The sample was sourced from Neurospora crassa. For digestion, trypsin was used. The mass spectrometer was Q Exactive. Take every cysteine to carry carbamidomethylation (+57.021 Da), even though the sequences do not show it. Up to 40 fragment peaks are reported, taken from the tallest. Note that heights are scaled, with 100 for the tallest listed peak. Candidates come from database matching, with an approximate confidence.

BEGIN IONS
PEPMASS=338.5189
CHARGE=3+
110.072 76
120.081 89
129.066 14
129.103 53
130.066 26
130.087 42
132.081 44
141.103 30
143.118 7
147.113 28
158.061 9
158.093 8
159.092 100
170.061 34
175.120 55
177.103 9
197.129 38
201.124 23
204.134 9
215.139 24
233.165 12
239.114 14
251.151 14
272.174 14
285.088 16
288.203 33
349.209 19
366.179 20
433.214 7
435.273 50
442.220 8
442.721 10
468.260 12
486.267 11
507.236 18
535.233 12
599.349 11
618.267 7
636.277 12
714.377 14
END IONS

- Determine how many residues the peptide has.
  8 residues long.

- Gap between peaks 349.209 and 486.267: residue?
  A difference of 137.058 is observed; it matches histidine (H), residue mass 137.059.

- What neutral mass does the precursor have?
  That works out to 1012.535 Da: (m/z − 1.00728) × 3.

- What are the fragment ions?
  y(1) +K (147.11) | y(3) +TT (349.21) | y(4) +H (486.27) | y(5) +L (599.35) | y(6) +D (714.38) | y(1)-H2O (129.10) | y(1)-NH3 (130.09) | y(4)-H2O (468.26) | y(7)-NH3^2 (442.22) | a(2) (272.17) | internal DLH (366.18) | Imm-H (110.07) | Imm-W (159.09)

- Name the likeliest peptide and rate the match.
  1. LWDLHTTK: 99%

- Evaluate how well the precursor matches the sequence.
  The m/z should be 338.5187 in theory, so the error is +0.7 ppm.